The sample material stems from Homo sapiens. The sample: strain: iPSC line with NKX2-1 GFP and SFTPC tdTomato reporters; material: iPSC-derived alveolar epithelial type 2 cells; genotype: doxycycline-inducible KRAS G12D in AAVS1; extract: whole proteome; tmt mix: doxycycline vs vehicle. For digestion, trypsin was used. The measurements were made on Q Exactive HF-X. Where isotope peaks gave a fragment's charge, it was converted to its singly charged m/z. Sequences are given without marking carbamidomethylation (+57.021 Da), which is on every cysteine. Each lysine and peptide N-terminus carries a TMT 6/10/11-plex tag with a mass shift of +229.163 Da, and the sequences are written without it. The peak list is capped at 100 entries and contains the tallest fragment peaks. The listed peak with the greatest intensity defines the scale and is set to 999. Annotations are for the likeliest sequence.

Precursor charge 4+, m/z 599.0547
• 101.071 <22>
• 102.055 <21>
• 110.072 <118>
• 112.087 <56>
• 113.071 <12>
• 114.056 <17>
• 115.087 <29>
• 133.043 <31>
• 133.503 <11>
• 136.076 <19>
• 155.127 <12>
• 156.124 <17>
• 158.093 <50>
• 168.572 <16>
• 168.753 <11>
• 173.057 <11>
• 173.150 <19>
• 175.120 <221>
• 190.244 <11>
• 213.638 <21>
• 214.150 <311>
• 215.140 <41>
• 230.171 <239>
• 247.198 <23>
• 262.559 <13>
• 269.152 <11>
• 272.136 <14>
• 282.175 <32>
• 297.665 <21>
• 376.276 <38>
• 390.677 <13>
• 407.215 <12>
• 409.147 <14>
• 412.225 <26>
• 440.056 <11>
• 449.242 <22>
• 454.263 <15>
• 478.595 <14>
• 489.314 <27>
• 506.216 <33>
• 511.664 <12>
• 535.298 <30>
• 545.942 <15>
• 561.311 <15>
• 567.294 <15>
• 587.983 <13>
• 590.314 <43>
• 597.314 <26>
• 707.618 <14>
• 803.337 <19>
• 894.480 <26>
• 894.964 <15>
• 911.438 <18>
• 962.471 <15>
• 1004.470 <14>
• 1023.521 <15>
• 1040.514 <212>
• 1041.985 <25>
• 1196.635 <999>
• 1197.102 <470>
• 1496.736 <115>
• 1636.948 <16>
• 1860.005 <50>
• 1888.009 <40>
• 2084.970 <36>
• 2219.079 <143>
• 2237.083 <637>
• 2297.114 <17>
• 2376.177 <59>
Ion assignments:
102.055  immonium E
110.072  immonium H
112.087  immonium R-NH3
133.043  immonium C(cam)
136.076  immonium Y
158.093  y(1)-NH3
175.120  y(1)
230.171  cleaved tag
269.152  b(3)-H2O^2
272.136  y(2)-NH3
297.665  b(4)-H2O^2
449.242  b(6)^2
454.263  b(2)
506.216  y(4)
894.964  b(11)^2
911.438  y(13)-NH3^2
1197.102  precursor^2
1496.736  y(10)
1860.005  a(12)
1888.009  b(12)
2219.079  b(15)
First choice: SHTGERPYKCNVCGNR
Conf.: good, 90%
PTMs: only the fixed ones; Calculated mass: 2392.1894 Da; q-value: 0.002; From protein: Sal-like protein 2 (SALL2, Q9Y467)